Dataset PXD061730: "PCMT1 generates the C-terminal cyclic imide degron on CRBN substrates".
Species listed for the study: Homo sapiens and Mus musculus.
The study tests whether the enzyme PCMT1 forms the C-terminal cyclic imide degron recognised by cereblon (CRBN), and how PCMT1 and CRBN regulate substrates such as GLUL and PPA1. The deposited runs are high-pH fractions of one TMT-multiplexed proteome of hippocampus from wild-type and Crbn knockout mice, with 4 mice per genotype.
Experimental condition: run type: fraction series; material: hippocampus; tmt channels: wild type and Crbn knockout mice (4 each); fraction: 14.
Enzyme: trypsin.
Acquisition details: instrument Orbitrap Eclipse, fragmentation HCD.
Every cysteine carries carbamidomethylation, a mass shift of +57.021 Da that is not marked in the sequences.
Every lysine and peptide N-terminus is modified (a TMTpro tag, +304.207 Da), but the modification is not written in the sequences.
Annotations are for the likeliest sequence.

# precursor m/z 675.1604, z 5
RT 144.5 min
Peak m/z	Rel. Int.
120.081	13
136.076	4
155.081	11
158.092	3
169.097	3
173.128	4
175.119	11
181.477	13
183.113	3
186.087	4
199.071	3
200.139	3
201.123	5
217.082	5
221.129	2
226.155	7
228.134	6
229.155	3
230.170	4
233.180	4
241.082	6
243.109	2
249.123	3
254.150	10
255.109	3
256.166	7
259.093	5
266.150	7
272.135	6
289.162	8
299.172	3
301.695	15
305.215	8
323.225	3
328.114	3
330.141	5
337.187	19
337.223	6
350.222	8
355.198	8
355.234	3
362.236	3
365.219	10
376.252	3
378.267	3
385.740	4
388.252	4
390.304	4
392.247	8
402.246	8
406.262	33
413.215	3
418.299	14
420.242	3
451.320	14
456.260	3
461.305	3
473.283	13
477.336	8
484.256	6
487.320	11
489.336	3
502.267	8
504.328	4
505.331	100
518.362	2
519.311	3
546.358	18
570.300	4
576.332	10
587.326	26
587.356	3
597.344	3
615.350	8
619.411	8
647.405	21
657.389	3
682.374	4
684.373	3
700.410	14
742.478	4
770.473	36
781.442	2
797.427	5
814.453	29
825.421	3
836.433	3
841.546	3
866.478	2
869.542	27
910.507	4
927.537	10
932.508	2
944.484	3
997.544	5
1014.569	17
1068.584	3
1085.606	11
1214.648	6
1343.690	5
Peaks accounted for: 120.081: imm. F | 155.081: internal PG | 158.092: y1-NH3 | 169.097: internal PA | 173.128: internal VT-CO | 175.119: y1 | 183.113: internal VT-H2O | 186.087: internal GQ | 199.071: internal SE-H2O | 200.139: internal LN-CO | 201.123: internal VT | 217.082: internal SE | 221.129: internal TF-CO | 228.134: internal LN | 241.082: internal EE-H2O | 243.109: internal GGQ | 249.123: internal TF | 254.150: internal VPG | 259.093: internal EE | 266.150: internal PPA | 272.135: y2-NH3 | 289.162: y2 | 299.172: internal LNA | 305.215: whole tag | 330.141: internal SGGQ | 355.198: internal PGVT | 365.219: internal VPPA | 378.267: a1 | 402.246: y3 | 406.262: b1 | 413.215: internal NLNA | 456.260: y4-NH3 | 473.283: y4 | 477.336: a2 | 487.320: b2-H2O | 502.267: internal PGVTF | 505.331: b2 | 570.300: y5-NH3 | 587.326: y5 | 615.350: internal PGVTFL | 700.410: y6 | 742.478: a5 | 770.473: b5 | 797.427: y7-NH3 | 814.453: y7 | 841.546: a6 | 869.542: b6 | 910.507: y8-NH3 | 927.537: y8 | 997.544: y9-NH3 | 1014.569: y9 | 1068.584: y10-NH3 | 1085.606: y10 | 1214.648: y11 | 1343.690: y12
Best hit: TVPPAVPGVTFLSGGQSEEEASLNLNAINR, very high
Mods: only the fixed ones | Calculated mass: 3370.7693 Da | Explained intensity: 68% | Cleavages seen: 16 of 29 | Protein's organism: Mus musculus